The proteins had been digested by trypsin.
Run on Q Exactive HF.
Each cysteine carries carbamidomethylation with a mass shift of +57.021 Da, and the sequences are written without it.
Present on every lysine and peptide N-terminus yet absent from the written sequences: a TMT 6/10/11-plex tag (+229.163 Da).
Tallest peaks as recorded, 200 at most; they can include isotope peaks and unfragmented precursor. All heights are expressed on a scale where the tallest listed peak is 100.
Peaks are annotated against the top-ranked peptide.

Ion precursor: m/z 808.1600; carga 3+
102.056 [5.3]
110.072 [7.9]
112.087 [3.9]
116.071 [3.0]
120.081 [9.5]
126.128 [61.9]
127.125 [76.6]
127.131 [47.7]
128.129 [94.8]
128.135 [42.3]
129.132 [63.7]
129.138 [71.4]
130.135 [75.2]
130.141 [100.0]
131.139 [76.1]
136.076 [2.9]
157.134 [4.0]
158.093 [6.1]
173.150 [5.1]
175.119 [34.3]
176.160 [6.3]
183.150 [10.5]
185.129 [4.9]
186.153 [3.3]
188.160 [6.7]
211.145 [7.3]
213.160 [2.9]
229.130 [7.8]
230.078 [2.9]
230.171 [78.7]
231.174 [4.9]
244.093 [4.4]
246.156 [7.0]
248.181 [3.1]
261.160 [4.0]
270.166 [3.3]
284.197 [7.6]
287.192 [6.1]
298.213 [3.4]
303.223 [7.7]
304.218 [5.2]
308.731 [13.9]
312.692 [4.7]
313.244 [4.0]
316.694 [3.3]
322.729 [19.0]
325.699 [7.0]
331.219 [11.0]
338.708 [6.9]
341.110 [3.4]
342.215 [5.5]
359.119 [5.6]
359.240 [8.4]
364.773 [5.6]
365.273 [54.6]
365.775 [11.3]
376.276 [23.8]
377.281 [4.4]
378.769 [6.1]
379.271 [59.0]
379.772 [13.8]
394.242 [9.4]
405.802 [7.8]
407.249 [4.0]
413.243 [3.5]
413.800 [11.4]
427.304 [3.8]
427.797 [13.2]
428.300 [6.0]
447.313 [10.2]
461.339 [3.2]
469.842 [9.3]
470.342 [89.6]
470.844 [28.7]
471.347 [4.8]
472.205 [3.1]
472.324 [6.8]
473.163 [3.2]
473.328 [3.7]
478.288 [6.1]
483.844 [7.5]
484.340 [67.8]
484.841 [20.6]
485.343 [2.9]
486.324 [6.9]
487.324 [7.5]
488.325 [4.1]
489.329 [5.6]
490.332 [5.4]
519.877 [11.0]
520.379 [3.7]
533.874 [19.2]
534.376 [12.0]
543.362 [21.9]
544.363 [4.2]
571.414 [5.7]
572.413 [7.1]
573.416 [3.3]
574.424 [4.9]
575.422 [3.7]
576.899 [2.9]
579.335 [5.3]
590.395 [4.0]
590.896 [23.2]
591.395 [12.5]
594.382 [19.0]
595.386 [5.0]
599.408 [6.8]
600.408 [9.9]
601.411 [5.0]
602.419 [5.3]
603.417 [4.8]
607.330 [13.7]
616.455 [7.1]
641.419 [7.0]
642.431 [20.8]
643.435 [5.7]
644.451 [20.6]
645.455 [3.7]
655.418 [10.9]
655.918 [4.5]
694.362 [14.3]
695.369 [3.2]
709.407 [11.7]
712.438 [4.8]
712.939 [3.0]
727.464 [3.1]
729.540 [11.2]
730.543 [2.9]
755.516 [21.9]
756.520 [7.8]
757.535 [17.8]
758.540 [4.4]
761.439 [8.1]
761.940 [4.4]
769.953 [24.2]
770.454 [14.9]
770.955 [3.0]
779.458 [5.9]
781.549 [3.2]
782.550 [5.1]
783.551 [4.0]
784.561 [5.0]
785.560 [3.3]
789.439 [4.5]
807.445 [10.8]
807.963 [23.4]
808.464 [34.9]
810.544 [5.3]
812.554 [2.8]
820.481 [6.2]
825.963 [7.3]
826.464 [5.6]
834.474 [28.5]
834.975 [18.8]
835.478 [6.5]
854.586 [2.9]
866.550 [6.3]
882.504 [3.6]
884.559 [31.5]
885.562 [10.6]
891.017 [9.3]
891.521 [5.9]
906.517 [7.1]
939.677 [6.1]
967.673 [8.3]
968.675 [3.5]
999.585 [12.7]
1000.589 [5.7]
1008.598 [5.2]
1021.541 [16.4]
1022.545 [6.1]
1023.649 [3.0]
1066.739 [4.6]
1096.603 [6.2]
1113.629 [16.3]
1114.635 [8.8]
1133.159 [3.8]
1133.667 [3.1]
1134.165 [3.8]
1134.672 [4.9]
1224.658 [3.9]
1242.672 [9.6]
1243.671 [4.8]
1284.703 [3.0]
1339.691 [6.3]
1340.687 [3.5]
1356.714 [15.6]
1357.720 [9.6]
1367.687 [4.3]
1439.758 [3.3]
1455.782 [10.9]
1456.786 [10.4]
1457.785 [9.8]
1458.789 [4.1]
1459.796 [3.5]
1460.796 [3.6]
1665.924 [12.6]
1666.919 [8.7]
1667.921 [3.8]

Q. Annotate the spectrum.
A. 102.056 Imm-E, 112.087 Imm-R-NH3, 126.128 reporter, 127.125 reporter, 127.131 reporter, 128.129 reporter, 128.135 reporter, 129.132 reporter, 129.138 reporter, 130.135 reporter, 130.141 reporter, 131.139 reporter, 157.134 internal AI-CO, 158.093 y1-NH3, 175.119 y1, 183.150 internal LP-CO, 185.129 internal AI, 211.145 internal LP, 213.160 internal IV, 229.130 y2-NH3, 230.078 internal ND, 230.171 cleaved tag, 231.174 cleaved tag isotope, 244.093 internal NE, 246.156 y2, 284.197 internal LVA, 287.192 b1, 298.213 internal AII, 322.729 b2++, 341.110 internal END-H2O, 342.215 y3-NH3, 359.119 internal END, 359.240 y3, 379.271 b3++, 379.772 b3++ isotope, 413.243 internal ELVA, 427.797 b4++, 428.300 b4++ isotope, 471.347 internal KL, 472.205 internal NDEL, 472.324 y4, 473.163 internal NEND, 473.328 y4 isotope, 484.340 b5++, 484.841 b5++ isotope, 485.343 b5++ 2nd isotope, 533.874 b6++, 534.376 b6++ isotope, 543.362 y5, 544.363 y5 isotope, 590.896 b7++, 591.395 b7++ isotope, 616.455 a2, 642.431 y6, 643.435 y6 isotope, 644.451 b2, 645.455 b2 isotope, 655.418 b8++, 655.918 b8++ isotope, 712.438 b9++, 712.939 b9++ isotope, 729.540 a3, 730.543 a3 isotope, 755.516 y7, 756.520 y7 isotope, 757.535 b3, 758.540 b3 isotope, 761.439 b10-NH3++, 761.940 b10-NH3++ isotope, 769.953 b10++, 770.454 b10++ isotope, 770.955 b10++ 2nd isotope, 825.963 b11-NH3++, 826.464 b11-NH3++ isotope, 834.474 b11++, 834.975 b11++ isotope, 835.478 b11++ 2nd isotope, 854.586 b4, 866.550 y8-H2O, 882.504 b12-NH3++, 884.559 y8, 885.562 y8 isotope, 891.017 b12++, 891.521 b12++ isotope, 939.677 a5, 967.673 b5, 968.675 b5 isotope, 999.585 y9, 1000.589 y9 isotope, 1066.739 b6, 1096.603 y10-NH3, 1113.629 y10, 1114.635 y10 isotope, 1224.658 y11-H2O, 1242.672 y11, 1243.671 y11 isotope, 1339.691 y12-NH3, 1340.687 y12-NH3 isotope, 1356.714 y12, 1357.720 y12 isotope, 1455.782 y13, 1456.786 y13 isotope, 1457.785 y13 2nd isotope, 1458.789 y13 3rd isotope, 1665.924 y15, 1666.919 y15 isotope, 1667.921 y15 2nd isotope

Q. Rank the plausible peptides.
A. GKLPIVNENDELVAIIAR
Posterior probability: 99%

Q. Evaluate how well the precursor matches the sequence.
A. The calculated value is m/z 808.1526, and the resulting error is +9.1 ppm.

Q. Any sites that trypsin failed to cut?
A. Yes, 1: after K2.

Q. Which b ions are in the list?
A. b1, b2, b3, b4, b5, b6, b7, b8, b9, b10, b11 and b12.

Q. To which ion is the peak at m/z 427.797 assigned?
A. The peak at m/z 427.797 comes from b4++, that is, the first 4 residues (GKLP), charge 2+.